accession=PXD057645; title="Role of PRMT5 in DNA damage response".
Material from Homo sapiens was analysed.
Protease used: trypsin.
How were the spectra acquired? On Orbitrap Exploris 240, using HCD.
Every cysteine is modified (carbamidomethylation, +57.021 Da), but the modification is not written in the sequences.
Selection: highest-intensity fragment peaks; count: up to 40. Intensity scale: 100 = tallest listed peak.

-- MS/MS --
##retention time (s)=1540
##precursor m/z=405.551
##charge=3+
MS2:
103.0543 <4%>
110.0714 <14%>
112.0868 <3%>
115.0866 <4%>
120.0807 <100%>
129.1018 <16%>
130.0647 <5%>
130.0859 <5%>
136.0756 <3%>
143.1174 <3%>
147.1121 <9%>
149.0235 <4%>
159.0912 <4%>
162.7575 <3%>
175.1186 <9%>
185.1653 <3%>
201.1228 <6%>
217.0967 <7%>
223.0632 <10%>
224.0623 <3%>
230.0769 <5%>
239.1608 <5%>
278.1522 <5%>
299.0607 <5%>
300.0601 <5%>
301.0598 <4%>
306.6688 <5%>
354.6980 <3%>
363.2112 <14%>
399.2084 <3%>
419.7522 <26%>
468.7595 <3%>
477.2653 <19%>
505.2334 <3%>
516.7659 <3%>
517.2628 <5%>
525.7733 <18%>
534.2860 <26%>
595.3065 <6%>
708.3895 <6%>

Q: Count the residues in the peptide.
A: Peptide length = 10 residues.

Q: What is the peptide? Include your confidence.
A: {"FNDILGRHSR": "99%"}

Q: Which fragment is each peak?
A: 120.08 = imm. F, 534.29 = y9^2+, 419.75 = y7^2+, 477.27 = y8^2+, 525.77 = y9-NH3^2+, 110.07 = imm. H, 363.21 = y6^2+, 175.12 = y1, 595.31 = y5-NH3, 708.39 = y6-NH3, 306.67 = y5^2+, 230.08 = internal-ND, 112.09 = imm. R-NH3, 399.21 = y3, 354.70 = y6-NH3^2+

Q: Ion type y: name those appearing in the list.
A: y1, y3, y5, y6, y7, y8 and y9.